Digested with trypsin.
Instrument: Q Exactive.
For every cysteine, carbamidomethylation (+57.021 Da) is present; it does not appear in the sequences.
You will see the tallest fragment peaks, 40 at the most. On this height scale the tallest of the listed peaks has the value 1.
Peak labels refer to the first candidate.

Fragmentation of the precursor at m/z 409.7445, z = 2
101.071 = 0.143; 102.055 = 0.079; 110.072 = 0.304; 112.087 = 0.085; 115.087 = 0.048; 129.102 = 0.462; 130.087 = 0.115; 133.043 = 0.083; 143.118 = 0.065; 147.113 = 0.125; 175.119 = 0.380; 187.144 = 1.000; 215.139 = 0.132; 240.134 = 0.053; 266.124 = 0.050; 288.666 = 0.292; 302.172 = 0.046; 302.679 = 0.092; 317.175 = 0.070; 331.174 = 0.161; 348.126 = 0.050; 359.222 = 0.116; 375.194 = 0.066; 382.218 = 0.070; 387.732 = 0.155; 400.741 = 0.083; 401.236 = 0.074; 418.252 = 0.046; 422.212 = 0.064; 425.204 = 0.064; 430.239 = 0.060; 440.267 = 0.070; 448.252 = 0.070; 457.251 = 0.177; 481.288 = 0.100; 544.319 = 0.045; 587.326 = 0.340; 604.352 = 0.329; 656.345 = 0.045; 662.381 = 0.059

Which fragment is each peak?
175.119 = y1+ +R | 418.252 = y3+ +SR | 604.352 = y5+ +SV | 302.679 = y5++ | 359.222 = y6++ +I | 215.139 = b2+ +TI | 302.172 = b3+ +S | 401.236 = b4+ +V | 587.326 = y5-NH3+ | 187.144 = a2+ | 400.741 = prec-H2O++ | 430.239 = internal-SVSR | 112.087 = R-NH3 immonium

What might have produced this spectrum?
TISVSRR
Conf.: 0.95

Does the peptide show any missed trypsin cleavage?
Number missed: 1, directly after R6.